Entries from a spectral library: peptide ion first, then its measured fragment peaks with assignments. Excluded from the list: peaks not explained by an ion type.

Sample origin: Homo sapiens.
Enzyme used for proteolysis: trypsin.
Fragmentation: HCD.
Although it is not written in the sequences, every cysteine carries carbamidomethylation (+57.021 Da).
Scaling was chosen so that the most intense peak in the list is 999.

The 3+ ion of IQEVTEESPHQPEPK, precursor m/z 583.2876
110.072 298 H immonium
129.102 502 y1-H2O+
130.086 145 y1-NH3+
147.113 330 y1+
201.123 375 VT internal
225.123 317 b2-NH3+
226.155 184 y2-H2O+
231.097 213 TE internal
242.149 589 b2+
244.165 999 y2+
258.108 140 QE internal
371.194 144 b3+
470.261 449 b4+
581.292 142 y5-NH3+
589.274 141 y10++
639.801 344 b11++
735.377 142 y6+
832.431 427 y7+
919.462 267 y8+
1048.505 213 y9+
1278.599 157 b11+
Match confidence: firm